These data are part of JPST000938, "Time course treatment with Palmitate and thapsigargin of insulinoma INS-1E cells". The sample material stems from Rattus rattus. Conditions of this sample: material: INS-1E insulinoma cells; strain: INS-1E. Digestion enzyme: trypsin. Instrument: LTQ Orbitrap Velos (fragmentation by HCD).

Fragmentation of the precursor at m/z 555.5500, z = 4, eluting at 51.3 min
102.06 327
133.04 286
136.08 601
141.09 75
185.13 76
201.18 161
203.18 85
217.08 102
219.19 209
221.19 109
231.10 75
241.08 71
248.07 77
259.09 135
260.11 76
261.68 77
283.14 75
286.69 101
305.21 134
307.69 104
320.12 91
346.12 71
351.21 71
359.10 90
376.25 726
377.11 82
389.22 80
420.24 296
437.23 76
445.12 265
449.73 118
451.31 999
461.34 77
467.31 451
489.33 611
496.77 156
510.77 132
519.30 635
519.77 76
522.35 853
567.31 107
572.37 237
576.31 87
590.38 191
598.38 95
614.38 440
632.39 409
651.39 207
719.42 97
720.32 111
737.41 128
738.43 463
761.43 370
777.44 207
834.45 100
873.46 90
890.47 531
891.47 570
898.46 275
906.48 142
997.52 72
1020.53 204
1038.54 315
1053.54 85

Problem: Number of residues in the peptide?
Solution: Length: 15 residues.

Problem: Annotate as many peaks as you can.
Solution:
451.31	y1 +K[+304.2054]
522.35	y2 +A
261.68	y2²⁺
651.39	y3 +E
738.43	y4 +S
898.46	y5 +C[+57.0215]
449.73	y5²⁺
997.52	y6 +V
376.25	b1 +[+304.2054]-A
489.33	b2 +L
590.38	b3 +T
719.42	b4 +E
834.45	b5 +D
891.47	b6 +G
1038.54	b7 +F
572.37	b3-H2O
873.46	b6-H2O
1020.53	b7-H2O
461.34	a2
185.13	internal-LA
217.08	internal-SE
231.10	internal-TE
248.07	internal-C[+57.0215]S
260.11	internal-VC[+57.0215]
320.12	internal-DGF
346.12	internal-TED
359.10	internal-C[+57.0215]SE-H2O
377.11	internal-C[+57.0215]SE
389.22	internal-GFLA
102.06	E immonium
133.04	C(cam) immonium
305.21	cleaved tag

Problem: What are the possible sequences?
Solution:
1. [+304.2054]-ALTEDGFLAVC[+57.0215]SEAK[+304.2054] - very strong, 99%

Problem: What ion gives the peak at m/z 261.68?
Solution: m/z 261.68 is y2²⁺: the last 2 residues (AK), charge 2+.

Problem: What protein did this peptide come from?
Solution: Asparagine synthetase [glutamine-hydrolyzing] (Asns, P49088, Rattus norvegicus), residues 148 to 162.